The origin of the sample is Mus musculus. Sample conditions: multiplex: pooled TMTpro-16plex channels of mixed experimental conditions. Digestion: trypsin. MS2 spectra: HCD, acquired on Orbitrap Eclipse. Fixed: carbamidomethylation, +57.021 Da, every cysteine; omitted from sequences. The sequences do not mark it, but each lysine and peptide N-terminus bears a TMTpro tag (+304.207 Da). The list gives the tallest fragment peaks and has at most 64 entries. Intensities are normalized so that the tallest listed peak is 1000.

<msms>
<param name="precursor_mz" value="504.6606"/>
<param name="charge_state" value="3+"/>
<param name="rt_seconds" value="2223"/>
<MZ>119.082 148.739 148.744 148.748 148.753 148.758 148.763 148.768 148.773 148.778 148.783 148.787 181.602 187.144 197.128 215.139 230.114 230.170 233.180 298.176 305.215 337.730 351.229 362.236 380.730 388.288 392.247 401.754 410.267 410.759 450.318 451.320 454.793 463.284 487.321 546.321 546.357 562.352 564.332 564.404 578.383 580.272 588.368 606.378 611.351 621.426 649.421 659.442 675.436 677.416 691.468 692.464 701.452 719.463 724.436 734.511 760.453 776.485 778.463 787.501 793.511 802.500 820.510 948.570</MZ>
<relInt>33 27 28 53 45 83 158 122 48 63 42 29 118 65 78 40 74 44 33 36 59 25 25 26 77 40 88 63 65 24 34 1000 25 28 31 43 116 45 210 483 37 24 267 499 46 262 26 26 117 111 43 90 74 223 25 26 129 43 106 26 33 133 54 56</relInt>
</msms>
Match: SLTLTQLK, probability 0.99
Formula: C56[13C]14H124N12[15N]4O19; Monoisotopic mass: 1510.9580 Da; Intensity explained: 58%; Source protein: Metal cation symporter ZIP14 (Slc39a14, Q75N73); Cleavage: one end was not made by the enzyme
Fragment ions:
| m/z | ion |
|---|---|
| 451.320 | y1 |
| 564.404 | y2 |
| 692.464 | y3 |
| 793.511 | y4 |
| 392.247 | b1 |
| 606.378 | b3 |
| 719.463 | b4 |
| 820.510 | b5 |
| 948.570 | b6 |
| 675.436 | y3-17 |
| 776.485 | y4-17 |
| 487.321 | b2-18 |
| 588.368 | b3-18 |
| 701.452 | b4-18 |
| 802.500 | b5-18 |
| 578.383 | a3 |
| 691.468 | a4 |
| 187.144 | LT-28 internal |
| 197.128 | LT-18 internal |
| 215.139 | LT internal |
| 230.114 | TQ internal |
| 305.215 | whole tag |